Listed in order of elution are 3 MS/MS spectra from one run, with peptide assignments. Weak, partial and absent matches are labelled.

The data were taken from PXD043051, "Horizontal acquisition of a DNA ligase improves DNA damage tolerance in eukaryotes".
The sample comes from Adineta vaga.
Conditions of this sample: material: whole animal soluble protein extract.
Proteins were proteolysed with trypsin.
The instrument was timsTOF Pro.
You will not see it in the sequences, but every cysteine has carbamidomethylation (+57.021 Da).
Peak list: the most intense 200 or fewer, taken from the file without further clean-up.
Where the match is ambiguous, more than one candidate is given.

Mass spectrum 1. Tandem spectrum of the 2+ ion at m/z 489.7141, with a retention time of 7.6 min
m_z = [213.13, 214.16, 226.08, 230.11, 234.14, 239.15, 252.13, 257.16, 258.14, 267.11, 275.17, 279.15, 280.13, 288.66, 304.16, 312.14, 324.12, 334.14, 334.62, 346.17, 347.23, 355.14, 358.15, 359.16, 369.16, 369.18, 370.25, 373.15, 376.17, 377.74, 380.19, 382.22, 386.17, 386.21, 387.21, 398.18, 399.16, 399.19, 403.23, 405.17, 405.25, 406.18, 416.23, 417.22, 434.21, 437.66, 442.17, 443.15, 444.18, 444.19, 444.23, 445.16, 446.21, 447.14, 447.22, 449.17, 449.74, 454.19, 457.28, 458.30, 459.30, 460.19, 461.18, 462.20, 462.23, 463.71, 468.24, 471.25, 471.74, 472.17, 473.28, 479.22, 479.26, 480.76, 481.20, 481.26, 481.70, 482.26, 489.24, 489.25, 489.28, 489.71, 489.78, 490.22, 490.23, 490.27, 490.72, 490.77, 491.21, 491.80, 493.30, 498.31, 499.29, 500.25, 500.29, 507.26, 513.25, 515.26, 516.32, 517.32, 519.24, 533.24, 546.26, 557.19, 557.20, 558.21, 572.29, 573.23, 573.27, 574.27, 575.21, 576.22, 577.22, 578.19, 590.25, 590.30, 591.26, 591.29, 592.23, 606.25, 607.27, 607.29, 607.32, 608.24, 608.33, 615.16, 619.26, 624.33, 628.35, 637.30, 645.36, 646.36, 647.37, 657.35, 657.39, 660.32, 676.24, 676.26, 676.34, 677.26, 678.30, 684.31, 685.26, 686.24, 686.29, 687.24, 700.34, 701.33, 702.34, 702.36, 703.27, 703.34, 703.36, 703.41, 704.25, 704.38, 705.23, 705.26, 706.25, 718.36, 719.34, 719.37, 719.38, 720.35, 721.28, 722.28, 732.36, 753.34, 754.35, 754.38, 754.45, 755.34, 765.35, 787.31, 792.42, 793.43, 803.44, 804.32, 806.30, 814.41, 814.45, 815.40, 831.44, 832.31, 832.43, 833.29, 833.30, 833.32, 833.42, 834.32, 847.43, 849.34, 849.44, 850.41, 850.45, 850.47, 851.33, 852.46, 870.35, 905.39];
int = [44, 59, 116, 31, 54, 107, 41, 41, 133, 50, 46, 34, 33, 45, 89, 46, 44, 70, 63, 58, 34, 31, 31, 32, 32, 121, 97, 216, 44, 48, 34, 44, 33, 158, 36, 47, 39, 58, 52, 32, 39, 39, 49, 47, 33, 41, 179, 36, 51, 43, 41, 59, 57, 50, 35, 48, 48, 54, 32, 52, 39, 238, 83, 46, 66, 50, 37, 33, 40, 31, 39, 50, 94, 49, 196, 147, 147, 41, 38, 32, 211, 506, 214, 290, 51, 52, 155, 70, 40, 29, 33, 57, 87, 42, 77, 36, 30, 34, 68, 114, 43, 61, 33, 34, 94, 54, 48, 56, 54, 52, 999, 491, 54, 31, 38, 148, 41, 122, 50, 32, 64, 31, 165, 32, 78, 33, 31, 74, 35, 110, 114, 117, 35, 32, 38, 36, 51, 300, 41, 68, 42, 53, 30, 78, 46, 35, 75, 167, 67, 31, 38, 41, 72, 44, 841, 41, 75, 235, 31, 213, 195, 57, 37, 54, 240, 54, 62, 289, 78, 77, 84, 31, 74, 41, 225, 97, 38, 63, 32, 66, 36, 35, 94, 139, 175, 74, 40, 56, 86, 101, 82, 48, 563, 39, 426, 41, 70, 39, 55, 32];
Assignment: QD[Dehydrated]FSDEQK, 80%; none of these, 20%
Assigned peaks:
m/z 226.08: b2
m/z 257.16: y2-H2O
m/z 258.14: y2-NH3
m/z 275.17: y2
m/z 355.14: b3-H2O
m/z 373.15: b3
m/z 386.21: y3-H2O
m/z 387.21: y3-H2O isotope
m/z 442.17: b4-H2O
m/z 460.19: b4
m/z 481.20: precursor-NH3++
m/z 481.70: precursor-NH3++ isotope
m/z 489.71: precursor++
m/z 490.22: precursor++ isotope
m/z 490.72: precursor++ 2nd isotope
m/z 491.21: precursor++ 3rd isotope
m/z 519.24: y4
m/z 557.20: b5-H2O
m/z 558.21: b5-H2O isotope
m/z 575.21: b5
m/z 576.22: b5 isotope
m/z 577.22: b5 2nd isotope
m/z 676.26: a6
m/z 677.26: a6 isotope
m/z 686.24: b6-H2O
m/z 687.24: b6-H2O isotope
m/z 704.25: b6
m/z 705.26: b6 isotope
m/z 706.25: b6 2nd isotope
m/z 753.34: y6
m/z 754.35: y6 isotope
m/z 804.32: a7
m/z 832.31: b7

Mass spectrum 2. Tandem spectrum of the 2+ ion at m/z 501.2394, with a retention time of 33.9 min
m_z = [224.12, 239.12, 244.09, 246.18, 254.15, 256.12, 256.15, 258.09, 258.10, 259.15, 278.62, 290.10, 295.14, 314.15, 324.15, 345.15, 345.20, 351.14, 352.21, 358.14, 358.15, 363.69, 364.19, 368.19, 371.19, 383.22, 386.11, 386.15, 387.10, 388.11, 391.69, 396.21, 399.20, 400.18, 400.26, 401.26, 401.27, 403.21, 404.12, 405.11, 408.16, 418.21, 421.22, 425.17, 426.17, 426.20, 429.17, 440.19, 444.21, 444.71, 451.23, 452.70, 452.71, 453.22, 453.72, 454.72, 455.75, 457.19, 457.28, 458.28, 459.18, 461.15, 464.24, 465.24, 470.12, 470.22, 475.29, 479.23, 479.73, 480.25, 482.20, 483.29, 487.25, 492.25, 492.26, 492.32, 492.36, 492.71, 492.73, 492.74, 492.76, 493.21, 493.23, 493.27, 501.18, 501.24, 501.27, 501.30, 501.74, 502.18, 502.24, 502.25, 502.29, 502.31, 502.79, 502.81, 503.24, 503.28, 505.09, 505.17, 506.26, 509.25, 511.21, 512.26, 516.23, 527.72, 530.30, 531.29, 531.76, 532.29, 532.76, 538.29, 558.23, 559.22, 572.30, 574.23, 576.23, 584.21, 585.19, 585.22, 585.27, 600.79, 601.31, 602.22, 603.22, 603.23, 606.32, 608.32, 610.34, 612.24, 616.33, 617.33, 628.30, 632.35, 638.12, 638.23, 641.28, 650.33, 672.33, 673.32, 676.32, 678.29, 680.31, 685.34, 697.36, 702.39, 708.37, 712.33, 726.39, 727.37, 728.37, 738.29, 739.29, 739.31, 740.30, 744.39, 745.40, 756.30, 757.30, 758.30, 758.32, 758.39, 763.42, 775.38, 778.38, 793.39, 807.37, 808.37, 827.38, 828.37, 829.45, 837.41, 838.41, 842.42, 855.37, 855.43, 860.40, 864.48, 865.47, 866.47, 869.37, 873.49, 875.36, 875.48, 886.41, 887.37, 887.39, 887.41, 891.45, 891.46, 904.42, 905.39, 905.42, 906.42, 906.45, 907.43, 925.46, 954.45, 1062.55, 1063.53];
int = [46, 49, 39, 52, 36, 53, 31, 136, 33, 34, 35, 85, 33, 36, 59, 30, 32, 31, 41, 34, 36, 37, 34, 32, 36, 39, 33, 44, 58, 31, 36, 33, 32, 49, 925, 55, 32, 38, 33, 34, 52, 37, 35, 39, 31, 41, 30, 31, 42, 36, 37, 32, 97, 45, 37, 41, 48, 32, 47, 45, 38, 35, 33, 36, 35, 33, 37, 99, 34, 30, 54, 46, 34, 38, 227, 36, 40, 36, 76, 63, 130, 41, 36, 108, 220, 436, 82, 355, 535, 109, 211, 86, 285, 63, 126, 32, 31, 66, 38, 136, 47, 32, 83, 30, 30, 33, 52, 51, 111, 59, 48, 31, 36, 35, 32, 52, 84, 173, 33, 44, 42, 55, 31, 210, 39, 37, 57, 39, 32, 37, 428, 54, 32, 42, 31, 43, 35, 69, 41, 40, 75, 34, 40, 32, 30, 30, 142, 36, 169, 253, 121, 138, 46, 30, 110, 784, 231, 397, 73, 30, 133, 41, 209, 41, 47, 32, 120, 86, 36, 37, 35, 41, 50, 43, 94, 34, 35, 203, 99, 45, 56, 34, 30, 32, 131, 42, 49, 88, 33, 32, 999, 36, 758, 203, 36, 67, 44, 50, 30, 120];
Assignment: PCQDTPGVK, 99%
PTMs: only the fixed ones | Cleavage: one end was not made by the enzyme
Assigned peaks:
m/z 244.09: internal QD
m/z 246.18: y2
m/z 258.09: b2
m/z 358.15: a3
m/z 363.69: y7-H2O++
m/z 364.19: y7-H2O++ isotope
m/z 386.15: b3
m/z 400.26: y4
m/z 401.26: y4 isotope
m/z 404.12: internal CQD
m/z 452.71: y8++
m/z 453.22: y8++ isotope
m/z 453.72: y8++ 2nd isotope
m/z 483.29: y5-H2O
m/z 492.73: precursor-NH3++
m/z 501.24: precursor++
m/z 501.74: precursor++ isotope
m/z 502.24: precursor++ 2nd isotope
m/z 505.17: internal CQDT
m/z 574.23: a5
m/z 584.21: b5-H2O
m/z 585.19: b5-NH3
m/z 585.22: b5-H2O isotope
m/z 602.22: b5
m/z 603.23: b5 isotope
m/z 616.33: y6
m/z 617.33: y6 isotope
m/z 726.39: y7-H2O
m/z 727.37: y7-NH3
m/z 738.29: b7-H2O
m/z 739.29: b7-H2O isotope
m/z 744.39: y7
m/z 745.40: y7 isotope
m/z 756.30: b7
m/z 757.30: b7 isotope
m/z 827.38: a8
m/z 855.37: b8
m/z 886.41: y8-H2O
m/z 887.39: y8-NH3
m/z 887.41: y8-H2O isotope
m/z 904.42: y8
m/z 905.42: y8 isotope
m/z 906.42: y8 2nd isotope
m/z 907.43: y8 3rd isotope

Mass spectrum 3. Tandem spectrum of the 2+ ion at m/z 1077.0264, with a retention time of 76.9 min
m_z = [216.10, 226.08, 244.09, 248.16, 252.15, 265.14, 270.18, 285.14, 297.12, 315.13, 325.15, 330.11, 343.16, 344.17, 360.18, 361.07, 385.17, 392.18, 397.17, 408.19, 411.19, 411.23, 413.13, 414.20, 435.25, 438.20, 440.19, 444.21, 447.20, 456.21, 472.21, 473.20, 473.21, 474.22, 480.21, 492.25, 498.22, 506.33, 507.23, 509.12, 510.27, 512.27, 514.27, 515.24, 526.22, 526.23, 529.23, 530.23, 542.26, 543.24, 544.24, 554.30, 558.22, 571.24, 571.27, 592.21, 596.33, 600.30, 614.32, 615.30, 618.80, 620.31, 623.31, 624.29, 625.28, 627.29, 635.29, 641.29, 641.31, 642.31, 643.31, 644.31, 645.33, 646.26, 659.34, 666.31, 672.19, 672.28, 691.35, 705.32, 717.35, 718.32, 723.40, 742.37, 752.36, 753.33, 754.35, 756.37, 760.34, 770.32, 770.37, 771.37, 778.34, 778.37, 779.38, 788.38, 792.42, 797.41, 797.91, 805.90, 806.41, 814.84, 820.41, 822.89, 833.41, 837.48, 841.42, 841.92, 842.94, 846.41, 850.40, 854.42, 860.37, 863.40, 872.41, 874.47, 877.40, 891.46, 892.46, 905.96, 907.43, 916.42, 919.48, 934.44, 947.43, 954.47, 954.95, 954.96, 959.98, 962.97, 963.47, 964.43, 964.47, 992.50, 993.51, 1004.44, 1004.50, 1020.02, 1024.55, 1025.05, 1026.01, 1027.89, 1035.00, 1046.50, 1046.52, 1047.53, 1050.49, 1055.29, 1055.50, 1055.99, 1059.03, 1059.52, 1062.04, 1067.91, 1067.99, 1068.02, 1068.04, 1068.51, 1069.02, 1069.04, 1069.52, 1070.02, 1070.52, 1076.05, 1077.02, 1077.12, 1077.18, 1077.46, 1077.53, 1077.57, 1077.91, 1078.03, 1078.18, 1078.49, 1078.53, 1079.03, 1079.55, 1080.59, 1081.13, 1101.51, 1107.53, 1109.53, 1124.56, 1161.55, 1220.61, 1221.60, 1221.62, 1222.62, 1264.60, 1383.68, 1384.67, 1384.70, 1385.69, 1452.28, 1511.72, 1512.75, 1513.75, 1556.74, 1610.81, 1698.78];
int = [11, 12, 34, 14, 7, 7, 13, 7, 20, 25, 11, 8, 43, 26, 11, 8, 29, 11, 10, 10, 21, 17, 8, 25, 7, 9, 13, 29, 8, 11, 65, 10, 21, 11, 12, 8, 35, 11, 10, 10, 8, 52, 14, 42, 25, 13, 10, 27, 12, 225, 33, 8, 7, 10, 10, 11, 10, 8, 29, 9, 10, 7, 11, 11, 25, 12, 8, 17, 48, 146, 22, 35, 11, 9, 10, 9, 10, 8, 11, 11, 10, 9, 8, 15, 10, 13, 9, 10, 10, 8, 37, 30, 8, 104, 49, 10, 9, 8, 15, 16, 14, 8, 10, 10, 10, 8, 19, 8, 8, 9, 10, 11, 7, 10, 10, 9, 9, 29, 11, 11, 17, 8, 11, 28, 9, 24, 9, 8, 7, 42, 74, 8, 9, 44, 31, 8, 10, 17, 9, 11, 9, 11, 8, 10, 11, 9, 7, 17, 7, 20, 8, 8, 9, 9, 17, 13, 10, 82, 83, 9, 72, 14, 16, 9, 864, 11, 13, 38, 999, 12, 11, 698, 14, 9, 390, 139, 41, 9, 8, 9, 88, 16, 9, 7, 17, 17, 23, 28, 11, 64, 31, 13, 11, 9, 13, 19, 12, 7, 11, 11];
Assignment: DINEAVQYLDTLHETYTK, 99%
PTMs: none | Cleavage: one end was not made by the enzyme
Assigned peaks:
m/z 216.10: internal NE-CO
m/z 244.09: internal NE
m/z 248.16: y2
m/z 297.12: internal NEA-H2O
m/z 315.13: internal NEA
m/z 325.15: b3-H2O
m/z 343.16: b3
m/z 392.18: internal YLD
m/z 411.23: y3
m/z 414.20: internal NEAV
m/z 444.21: a4
m/z 472.21: b4
m/z 473.21: b4 isotope
m/z 474.22: b4 2nd isotope
m/z 512.27: y4
m/z 526.22: b5-NH3
m/z 543.24: b5
m/z 544.24: b5 isotope
m/z 614.32: a6
m/z 623.31: y5-H2O
m/z 624.29: b6-H2O
m/z 625.28: b6-NH3
m/z 641.31: y5
m/z 642.31: b6
m/z 643.31: b6 isotope
m/z 742.37: a7
m/z 752.36: b7-H2O
m/z 753.33: b7-NH3
m/z 756.37: y12++
m/z 770.37: b7
m/z 771.37: b7 isotope
m/z 778.37: y6
m/z 779.38: y6 isotope
m/z 805.90: y13++
m/z 841.42: y14++
m/z 841.92: y14++ isotope
m/z 863.40: b15-NH3++
m/z 891.46: y7
m/z 892.46: y7 isotope
m/z 905.96: y15++
m/z 962.97: y16++
m/z 963.47: y16++ isotope
m/z 992.50: y8
m/z 993.51: y8 isotope
m/z 1046.52: b9
m/z 1047.53: b9 isotope
m/z 1068.02: precursor-H2O++
m/z 1068.51: precursor-NH3++
m/z 1069.02: precursor-NH3++ isotope
m/z 1069.52: precursor-NH3++ 2nd isotope
m/z 1070.02: precursor-NH3++ 3rd isotope
m/z 1077.02: precursor++
m/z 1107.53: y9
m/z 1161.55: b10
m/z 1220.61: y10
m/z 1221.62: y10 isotope
m/z 1383.68: y11
m/z 1384.67: y11 isotope
m/z 1511.72: y12
m/z 1512.75: b13
m/z 1513.75: b13 isotope
m/z 1610.81: y13